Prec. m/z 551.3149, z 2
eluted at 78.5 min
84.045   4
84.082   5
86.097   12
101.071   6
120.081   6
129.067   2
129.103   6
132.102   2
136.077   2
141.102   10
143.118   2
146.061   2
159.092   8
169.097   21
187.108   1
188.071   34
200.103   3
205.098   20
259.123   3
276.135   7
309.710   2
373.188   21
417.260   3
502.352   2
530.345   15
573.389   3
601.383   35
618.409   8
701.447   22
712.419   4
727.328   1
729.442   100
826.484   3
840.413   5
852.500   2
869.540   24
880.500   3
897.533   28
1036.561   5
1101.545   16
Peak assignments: 205.098 -> y1, 276.135 -> y2, 373.188 -> y3, 417.260 -> b3, 530.345 -> b4, 601.383 -> b5, 729.442 -> b6, 897.533 -> b8, 712.419 -> b6-NH3, 880.500 -> b8-NH3, 502.352 -> a4, 573.389 -> a5, 701.447 -> a6, 869.540 -> a8, 141.102 -> internal PA-CO, 169.097 -> internal PA, 200.103 -> internal AQ, 84.045 -> imm. Q-NH3, 86.097 -> imm. L/I, 101.071 -> imm. Q, 120.081 -> imm. F, 159.092 -> imm. W
Assignment: RIFIAQPAW, 99%
Elemental formula: C54H80N14O11
Intensity explained: 78%
Backbone bonds with an ion: 6 of 8
Source protein: DnaJ homolog subfamily C member 13 (DNAJC13, O75165)
Precursor neutral mass: 1100.615 Da
Residues whose order the peaks leave open: R1-F3

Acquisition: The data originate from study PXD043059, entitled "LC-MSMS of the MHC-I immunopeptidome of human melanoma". Sample species: Homo sapiens. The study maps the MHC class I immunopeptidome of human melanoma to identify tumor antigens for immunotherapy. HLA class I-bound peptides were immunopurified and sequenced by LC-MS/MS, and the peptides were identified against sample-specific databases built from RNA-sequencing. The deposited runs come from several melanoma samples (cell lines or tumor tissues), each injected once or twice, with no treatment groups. The sample: extract: MHC class I immunoprecipitated peptides. The analysis was done without digesting the sample with a protease. Instrument for these spectra: orbitrap.